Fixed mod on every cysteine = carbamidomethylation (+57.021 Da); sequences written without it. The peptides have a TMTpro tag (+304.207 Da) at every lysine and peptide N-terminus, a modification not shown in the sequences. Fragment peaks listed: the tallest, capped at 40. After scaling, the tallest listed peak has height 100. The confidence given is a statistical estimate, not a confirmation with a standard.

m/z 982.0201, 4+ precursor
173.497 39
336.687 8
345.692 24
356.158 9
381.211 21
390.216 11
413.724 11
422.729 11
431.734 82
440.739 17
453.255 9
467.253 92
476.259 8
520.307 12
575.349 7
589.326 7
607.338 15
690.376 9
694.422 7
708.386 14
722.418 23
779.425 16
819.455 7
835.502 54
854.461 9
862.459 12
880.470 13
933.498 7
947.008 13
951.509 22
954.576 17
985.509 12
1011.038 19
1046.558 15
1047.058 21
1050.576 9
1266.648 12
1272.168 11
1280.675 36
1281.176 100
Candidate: SGASTATAVTDVPSGNLAGAGEAGKLEEVMQELR [highly likely, 90%]
Chemical formula: C153[13C]14H280N42[15N]4O59S | Share of listed intensity explained: 44% | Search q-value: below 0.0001 | Organism: Mus musculus | Precursor neutral mass: 3924.051 Da
Fragment annotation:
mz,ion
356.158,int. PSGN
520.307,b(3)
589.326,b(4)-H2O
607.338,b(4)
690.376,b(5)-H2O
708.386,b(5)
779.425,b(6)
862.459,b(7)-H2O
880.470,b(7)
933.498,b(8)-H2O
947.008,y(14)++
951.509,b(8)
1011.038,y(16)++
1046.558,y(17)++
1047.058,y(17)++ M+1
1050.576,b(9)
1266.648,b(11)
1272.168,y(22)-NH3++
1280.675,y(22)++
1281.176,y(22)++ M+1

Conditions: The sample was prepared from Mus musculus. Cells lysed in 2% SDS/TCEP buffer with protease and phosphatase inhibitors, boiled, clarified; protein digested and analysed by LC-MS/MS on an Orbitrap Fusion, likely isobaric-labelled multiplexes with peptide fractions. The proteins were cleaved with trypsin. The fragmentation method was HCD, and the measurements were made on Orbitrap Fusion.